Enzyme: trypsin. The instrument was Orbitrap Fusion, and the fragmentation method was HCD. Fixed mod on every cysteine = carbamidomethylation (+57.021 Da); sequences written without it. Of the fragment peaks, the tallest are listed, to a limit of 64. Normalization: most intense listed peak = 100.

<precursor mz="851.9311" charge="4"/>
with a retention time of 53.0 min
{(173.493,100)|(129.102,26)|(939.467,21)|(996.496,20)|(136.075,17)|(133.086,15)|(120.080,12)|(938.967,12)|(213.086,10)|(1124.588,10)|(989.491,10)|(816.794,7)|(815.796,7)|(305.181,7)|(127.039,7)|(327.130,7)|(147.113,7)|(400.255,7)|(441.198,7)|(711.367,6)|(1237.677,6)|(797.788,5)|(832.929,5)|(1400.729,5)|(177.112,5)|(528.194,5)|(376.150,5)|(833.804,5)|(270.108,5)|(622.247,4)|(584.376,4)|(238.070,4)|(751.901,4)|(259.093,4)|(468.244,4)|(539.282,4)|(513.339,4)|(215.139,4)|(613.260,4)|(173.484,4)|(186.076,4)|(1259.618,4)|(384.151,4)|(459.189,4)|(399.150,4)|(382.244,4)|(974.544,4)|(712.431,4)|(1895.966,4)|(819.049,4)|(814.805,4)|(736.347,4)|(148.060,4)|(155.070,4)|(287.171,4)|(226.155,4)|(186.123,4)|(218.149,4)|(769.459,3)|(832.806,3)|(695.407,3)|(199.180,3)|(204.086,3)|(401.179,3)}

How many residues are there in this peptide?
32 residues in total.

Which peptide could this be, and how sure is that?
  TGKILAQGFGPDNQTPDYTYLKGDITAAYSAK | confident, 99%

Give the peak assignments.
129.102 y_1-H2O+, 939.467 y_9+, 996.496 y_10+, 136.075 imm(Y), 120.080 imm(F), 938.967 y_17++, 1124.588 y_11+, 989.491 y_18++, 305.181 y_3+, 327.130 PDN internal, 147.113 y_1+, 400.255 b_4+, 711.367 y_7+, 1237.677 y_12+, 832.929 y_15++, 1400.729 y_13+, 376.150 PDY internal, 270.108 GPD internal, 584.376 b_6+, 468.244 y_4+, 539.282 y_5+, 513.339 b_5+, 384.151 GPDN internal, 382.244 b_4-H2O+, 712.431 b_7+, 287.171 b_3+, 218.149 y_2+, 769.459 b_8+, 695.407 b_7-NH3+